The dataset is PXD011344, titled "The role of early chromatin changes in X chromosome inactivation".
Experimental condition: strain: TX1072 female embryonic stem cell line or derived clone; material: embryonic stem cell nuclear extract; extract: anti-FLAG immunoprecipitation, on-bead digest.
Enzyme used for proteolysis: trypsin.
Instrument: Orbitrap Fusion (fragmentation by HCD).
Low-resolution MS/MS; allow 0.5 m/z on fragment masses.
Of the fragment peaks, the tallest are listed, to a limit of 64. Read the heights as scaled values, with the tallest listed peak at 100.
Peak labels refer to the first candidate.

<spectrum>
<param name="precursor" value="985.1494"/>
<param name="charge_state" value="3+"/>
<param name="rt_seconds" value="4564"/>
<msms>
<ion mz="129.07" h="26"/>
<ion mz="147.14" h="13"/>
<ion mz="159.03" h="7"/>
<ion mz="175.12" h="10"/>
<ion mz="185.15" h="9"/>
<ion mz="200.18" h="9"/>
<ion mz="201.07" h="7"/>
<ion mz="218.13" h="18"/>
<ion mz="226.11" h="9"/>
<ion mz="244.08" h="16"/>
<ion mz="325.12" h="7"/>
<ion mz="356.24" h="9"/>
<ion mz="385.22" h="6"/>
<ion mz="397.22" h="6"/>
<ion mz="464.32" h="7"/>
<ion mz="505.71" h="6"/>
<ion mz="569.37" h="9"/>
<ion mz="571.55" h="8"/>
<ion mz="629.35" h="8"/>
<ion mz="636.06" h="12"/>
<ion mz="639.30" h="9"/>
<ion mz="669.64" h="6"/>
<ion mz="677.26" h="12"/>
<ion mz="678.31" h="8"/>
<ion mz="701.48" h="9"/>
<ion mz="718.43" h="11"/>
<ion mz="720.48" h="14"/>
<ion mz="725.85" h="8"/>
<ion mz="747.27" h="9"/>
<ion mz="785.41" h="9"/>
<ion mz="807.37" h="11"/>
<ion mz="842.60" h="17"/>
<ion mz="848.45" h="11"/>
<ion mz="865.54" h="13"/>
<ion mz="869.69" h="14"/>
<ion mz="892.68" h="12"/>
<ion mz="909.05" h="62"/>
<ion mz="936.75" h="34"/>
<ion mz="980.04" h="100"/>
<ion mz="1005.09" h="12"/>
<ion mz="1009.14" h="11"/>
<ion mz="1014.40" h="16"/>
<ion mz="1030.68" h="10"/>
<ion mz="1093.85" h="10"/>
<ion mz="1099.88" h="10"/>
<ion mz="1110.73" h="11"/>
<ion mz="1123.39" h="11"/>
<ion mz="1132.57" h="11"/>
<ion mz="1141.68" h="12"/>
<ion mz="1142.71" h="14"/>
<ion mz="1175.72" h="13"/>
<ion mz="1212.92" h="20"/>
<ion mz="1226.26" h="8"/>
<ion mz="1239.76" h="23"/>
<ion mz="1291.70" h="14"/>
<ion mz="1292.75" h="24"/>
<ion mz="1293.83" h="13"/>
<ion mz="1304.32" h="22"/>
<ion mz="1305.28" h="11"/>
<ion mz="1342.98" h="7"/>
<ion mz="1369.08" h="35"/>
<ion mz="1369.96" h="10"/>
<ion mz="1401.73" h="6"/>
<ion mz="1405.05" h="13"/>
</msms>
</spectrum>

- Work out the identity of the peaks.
  147.14 = y1+, 218.13 = y2+, 636.06 = y10++, 807.37 = y13++, 1014.40 = y17++, 909.05 = y23+++, 464.32 = b8++, 720.48 = b13++, 842.60 = b15++, 1175.72 = b20++, 1239.76 = b21++, 1304.32 = b22++, 1369.08 = b23++, 936.75 = b24+++, 200.18 = y2-H2O+, 397.22 = b4-H2O+, 1141.68 = y9+ or b10+

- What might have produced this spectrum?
  NDANRLQDTIAKVEDEYRAFQEEAK (confidence 0.99)